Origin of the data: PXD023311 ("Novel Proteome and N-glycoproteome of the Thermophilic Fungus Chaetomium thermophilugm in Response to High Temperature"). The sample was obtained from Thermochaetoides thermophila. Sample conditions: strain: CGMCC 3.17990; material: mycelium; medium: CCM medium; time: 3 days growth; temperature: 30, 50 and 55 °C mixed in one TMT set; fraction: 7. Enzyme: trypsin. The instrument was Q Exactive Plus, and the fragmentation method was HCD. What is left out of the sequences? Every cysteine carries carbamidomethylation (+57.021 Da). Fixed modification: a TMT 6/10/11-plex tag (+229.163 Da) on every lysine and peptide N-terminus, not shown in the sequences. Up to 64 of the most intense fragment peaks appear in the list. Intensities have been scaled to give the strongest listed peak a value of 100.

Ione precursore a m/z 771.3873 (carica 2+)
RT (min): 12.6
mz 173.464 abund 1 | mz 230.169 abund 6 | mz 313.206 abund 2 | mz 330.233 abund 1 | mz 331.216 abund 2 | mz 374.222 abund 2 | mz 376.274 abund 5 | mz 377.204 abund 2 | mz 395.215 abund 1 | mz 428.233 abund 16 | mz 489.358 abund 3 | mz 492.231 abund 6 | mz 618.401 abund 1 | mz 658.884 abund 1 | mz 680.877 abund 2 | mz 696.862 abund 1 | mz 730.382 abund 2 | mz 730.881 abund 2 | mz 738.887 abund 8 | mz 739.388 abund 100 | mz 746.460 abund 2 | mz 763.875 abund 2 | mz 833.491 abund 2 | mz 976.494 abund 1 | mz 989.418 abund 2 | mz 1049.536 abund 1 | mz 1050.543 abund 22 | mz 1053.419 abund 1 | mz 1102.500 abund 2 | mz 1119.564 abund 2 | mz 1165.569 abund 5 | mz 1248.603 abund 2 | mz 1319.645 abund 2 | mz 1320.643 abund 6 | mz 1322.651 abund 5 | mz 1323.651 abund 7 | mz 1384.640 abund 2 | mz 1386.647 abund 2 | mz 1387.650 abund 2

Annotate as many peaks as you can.
y1 +K at 376.274; y2 +L at 489.358; y3 +E at 618.401; y5 +GA at 746.460; y6 +S at 833.491; y8 +GC at 1050.543; y9 +N(+0.98) at 1165.569; b1 +M(+15.99) at 377.204; b2 +N(+0.98) at 492.231; b8 at 1053.419; y7-NH3 at 976.494; b2-CH4SO at 428.233; b8-CH4SO at 989.418; b9-CH4SO at 1102.500; precursor-CH4SO^2 at 739.388; whole tag at 230.169

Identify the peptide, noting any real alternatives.
1. M(+15.99)N(+0.98)GCSGAELK, confident, 99%

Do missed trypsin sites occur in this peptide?
No.

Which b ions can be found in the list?
b1, b2 and b8.